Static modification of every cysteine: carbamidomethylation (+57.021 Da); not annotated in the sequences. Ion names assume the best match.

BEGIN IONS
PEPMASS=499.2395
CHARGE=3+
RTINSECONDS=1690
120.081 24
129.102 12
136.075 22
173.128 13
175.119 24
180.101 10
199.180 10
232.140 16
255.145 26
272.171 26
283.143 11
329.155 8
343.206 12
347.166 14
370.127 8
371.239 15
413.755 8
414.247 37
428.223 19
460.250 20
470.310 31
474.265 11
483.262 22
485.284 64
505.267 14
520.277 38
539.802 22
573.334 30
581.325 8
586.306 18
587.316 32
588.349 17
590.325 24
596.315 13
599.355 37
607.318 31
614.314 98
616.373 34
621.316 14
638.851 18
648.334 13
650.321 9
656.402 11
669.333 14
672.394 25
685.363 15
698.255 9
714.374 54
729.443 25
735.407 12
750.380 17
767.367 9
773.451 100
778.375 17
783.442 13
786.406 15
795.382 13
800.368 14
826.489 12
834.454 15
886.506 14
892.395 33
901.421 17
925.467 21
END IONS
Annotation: 175.12 = y1 +R | 272.17 = y2 +P | 343.21 = y3 +A | 414.25 = y4 +A | 485.28 = y5 +A | 614.31 = y6 +E | 685.36 = y7 +A | 698.26 = b5 | 255.15 = y2-NH3 | 596.32 = y6-H2O | 283.14 = a2 | 120.08 = F immonium | 136.08 = Y immonium
Possible identities: {"FYEEELAEAAAPR": "confident"}
PTMs: none; Molecular formula: C67H98N16O23; Theoretical neutral mass: 1494.6991 Da; Backbone bonds with an ion: 8 of 12; Source protein: NADP-dependent oxidoreductase domain-containing protein (PPAR00522_LOCUS13246, A0A7S0V932); Location: 234-246; Neutral mass: 1494.697 Da; Order not shown by the fragments: F1-E5

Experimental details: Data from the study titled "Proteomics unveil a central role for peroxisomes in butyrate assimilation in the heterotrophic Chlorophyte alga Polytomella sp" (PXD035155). The sample derives from Polytomella sp. SAG 198.80. Total cell proteins stacked in 12% SDS-PAGE, in-gel trypsin digestion; nanoLC-MS/MS on Ultimate 3000 RSLCnano with C18 column (80 min gradient) and Q Exactive HF; label-free MS1 quantification. Experimental condition: strain: SAG 198.80; material: cells; medium: HBP medium with butyrate (1 gC/L); time: exponential growth phase. The digestion used trypsin. Measured on Q Exactive HF.